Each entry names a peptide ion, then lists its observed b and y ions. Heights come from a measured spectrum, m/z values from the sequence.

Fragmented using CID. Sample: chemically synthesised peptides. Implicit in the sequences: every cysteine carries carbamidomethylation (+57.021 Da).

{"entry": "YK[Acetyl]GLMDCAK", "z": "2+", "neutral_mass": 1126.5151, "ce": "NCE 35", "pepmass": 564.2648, "Mz": [247.107,334.176,375.678,378.181,391.198,482.733,493.208,504.282,624.248,635.322,737.332,750.349,794.354,964.459,981.417], "relInt": [3,30,1,5,7,8,6,5,12,2,4,3,100,2,3], "assignment": ["y4++","b2+","b6++","y3+","b3+","y8++","y4+","b4+","y5+","b5+","y6+","b6+","y7+","y8+","b8+"]}

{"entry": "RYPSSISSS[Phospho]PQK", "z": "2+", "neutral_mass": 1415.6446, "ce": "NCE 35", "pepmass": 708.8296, "Mz": [275.171,320.172,372.224,413.689,417.224,439.722,500.721,504.257,523.221,539.223,549.247,571.748,591.289,626.255,630.779,635.777,791.405,826.371,878.437,913.403,1000.435,1045.435,1097.487,1260.551,1270.546], "relInt": [8,17,100,2,4,3,4,12,6,8,6,3,16,15,8,22,41,4,10,8,4,4,41,6,12], "assignment": ["y2+","b2+","y3+","y7++","b3+","b8++","y9++","b4+","b9++","y4+","y10++","b10++","b5+","y5+","y11++","b11++","b7+","y7+","b8+","y8+","y9+","b9+","y10+","y11+","b11+"]}

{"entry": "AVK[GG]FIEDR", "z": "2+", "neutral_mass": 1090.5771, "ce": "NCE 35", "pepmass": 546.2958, "Mz": [171.113,175.119,290.146,413.251,419.188,459.240,461.243,510.777,532.273,560.319,673.403,679.341,802.446,917.473,921.479], "relInt": [1,4,14,42,21,1,100,9,18,6,10,66,7,4,16], "assignment": ["b2+","y1+","y2+","b3+","y3+","b7++","y6++","y7++","y4+","b4+","b5+","y5+","b6+","b7+","y6+"]}

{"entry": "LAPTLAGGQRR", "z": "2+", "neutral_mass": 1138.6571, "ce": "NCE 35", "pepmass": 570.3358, "Mz": [175.119,185.128,287.164,322.683,331.220,379.225,383.229,429.749,459.279,478.275,483.280,496.313,513.794,516.300,624.372,644.359,681.393,757.443,858.490,955.543,965.553], "relInt": [8,2,2,3,1,5,8,2,2,100,2,7,23,4,2,9,3,3,2,4,19], "assignment": ["y1+","b2+","y5++","y6++","y2+","y7++","b4+","y8++","y3+","y9++","b10++","b5+","y10++","y4+","b7+","y6+","b8+","y7+","y8+","y9+","b10+"]}

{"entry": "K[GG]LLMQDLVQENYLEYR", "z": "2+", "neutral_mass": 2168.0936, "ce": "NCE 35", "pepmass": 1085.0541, "Mz": [338.182,356.229,467.225,469.313,580.309,600.354,713.872,728.412,743.372,843.439,857.415,907.443,956.523,986.458,1055.592,1114.516,1183.650,1213.585,1312.693,1326.669,1426.736,1441.696,1569.754,1589.799,1700.795,1702.883,1813.879,1831.926,1926.963,1994.989], "relInt": [16,6,15,22,17,15,1,16,17,17,40,2,24,41,55,100,18,51,18,37,8,45,35,10,46,13,35,14,2,9], "assignment": ["y2+","b2+","y3+","b3+","y4+","b4+","b11++","b5+","y5+","b6+","y6+","y14++","b7+","y7+","b8+","y8+","b9+","y9+","b10+","y10+","b11+","y11+","y12+","b12+","y13+","b13+","y14+","b14+","y15+","b15+"]}

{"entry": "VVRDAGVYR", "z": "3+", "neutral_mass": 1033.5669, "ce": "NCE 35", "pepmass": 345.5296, "Mz": [169.595,175.119,199.144,219.129,235.640,247.640,271.158,283.158,299.669,338.182,355.245,418.722,430.735,437.251,468.257,470.272,494.272,541.309,565.309,598.331,697.399], "relInt": [3,6,7,7,4,5,5,1,6,45,2,100,3,11,57,3,14,5,1,22,2], "assignment": ["y2++","y1+","b2+","y3++","b4++","y4++","b5++","y5++","b6++","y2+","b3+","y7++","b8++","y3+","y8++","b4+","y4+","b5+","y5+","b6+","b7+"]}

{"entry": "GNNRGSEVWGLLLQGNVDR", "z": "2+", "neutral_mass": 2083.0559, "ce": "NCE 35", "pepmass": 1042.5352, "Mz": [389.214,442.216,499.237,500.733,503.257,514.298,529.244,542.809,560.279,585.786,586.269,635.849,642.328,685.383,688.337,698.870,715.312,749.904,762.900,791.410,793.420,801.421,814.380,848.432,897.966,899.982,914.505,955.479,957.003,1000.460,1014.024,1027.589,1057.481,1084.611,1170.565,1270.690,1283.649,1369.759,1396.733,1498.801,1524.792,1581.813,1585.833,1642.855,1695.856,1794.925,1909.952,1912.999], "relInt": [3,19,6,3,5,5,3,6,29,3,10,5,5,5,35,16,69,2,6,5,2,39,29,5,10,11,48,6,29,45,11,29,13,71,31,77,32,100,29,13,24,6,6,40,5,5,97,16], "assignment": ["y3+","b4+","b5+","b9++","y4+","y9++","b10++","y10++","y5+","b11++","b6+","y11++","b12++","y12++","y6+","b13++","b7+","y13++","b14++","b15++","y14++","y7+","b8+","b16++","b17++","y16++","y8+","b18++","y17++","b9+","y18++","y9+","b10+","y10+","b11+","y11+","b12+","y12+","b13+","y13+","b14+","b15+","y14+","y15+","b16+","b17+","b18+","y17+"]}

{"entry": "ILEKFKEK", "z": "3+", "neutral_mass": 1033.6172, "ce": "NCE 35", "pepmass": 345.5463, "Mz": [147.113,227.175,242.660,276.155,340.211,404.250,404.732,444.763,461.274,551.319,679.414], "relInt": [2,13,1,3,19,2,72,4,100,3,1], "assignment": ["y1+","b2+","b4++","y2+","y5++","y3+","y6++","b7++","y7++","y4+","y5+"]}

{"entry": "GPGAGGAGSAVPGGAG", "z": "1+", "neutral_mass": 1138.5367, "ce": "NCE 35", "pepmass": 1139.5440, "Mz": [358.172,468.220,525.242,612.274,683.311,743.368,782.379,857.411,879.432,936.453,985.470,993.475,1064.512], "relInt": [6,4,4,2,13,2,100,4,4,4,2,6,25], "assignment": ["y5+","b7+","b8+","b9+","b10+","y10+","b11+","y12+","b12+","b13+","y14+","b14+","b15+"]}

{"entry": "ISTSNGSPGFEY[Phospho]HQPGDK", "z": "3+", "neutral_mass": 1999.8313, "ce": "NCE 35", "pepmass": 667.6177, "Mz": [201.123,302.171,389.203,416.214,462.684,503.246,527.206,544.273,560.267,600.740,629.250,647.299,677.777,721.293,744.352,749.804,793.320,801.374,806.825,841.846,850.341,870.357,900.865,927.870,944.381,1354.546], "relInt": [4,1,3,7,2,4,3,2,2,29,6,6,18,13,1,41,1,1,35,7,46,2,100,6,38,1], "assignment": ["b2+","b3+","b4+","y4+","y7++","b5+","y8++","y5+","b6+","y9++","y10++","b7+","y11++","y12++","b8+","y13++","b14++","b9+","y14++","b15++","y15++","b16++","y16++","b17++","y17++","y11+"]}

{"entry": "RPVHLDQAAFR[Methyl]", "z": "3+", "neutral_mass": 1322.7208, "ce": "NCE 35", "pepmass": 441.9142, "Mz": [189.135,245.648,254.161,302.190,303.672,336.203,353.230,359.703,361.185,407.240,417.727,423.733,459.251,478.277,486.257,490.288,494.770,535.791,568.304,584.317,603.373,606.336,718.399,721.363,834.447], "relInt": [5,20,4,15,3,11,11,100,2,31,9,49,22,39,10,56,7,2,1,5,5,40,8,29,6], "assignment": ["y1+","b4++","b2+","b5++","y5++","y2+","b3+","b6++","y6++","y3+","y7++","b7++","b8++","y4+","y8++","b4+","b9++","y9++","b10++","y10++","b5+","y5+","b6+","y6+","y7+"]}

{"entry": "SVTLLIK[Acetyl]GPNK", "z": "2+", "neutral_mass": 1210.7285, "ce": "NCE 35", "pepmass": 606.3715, "Mz": [187.108,288.155,358.208,401.239,415.230,513.321,514.324,585.336,627.408,698.420,797.513,811.504,854.535,924.588,1025.635,1065.630], "relInt": [2,4,11,5,100,19,20,36,15,39,55,20,11,6,10,7], "assignment": ["b2+","b3+","y3+","b4+","y4+","y9++","b5+","y5+","b6+","y6+","b7+","y7+","b8+","y8+","y9+","b10+"]}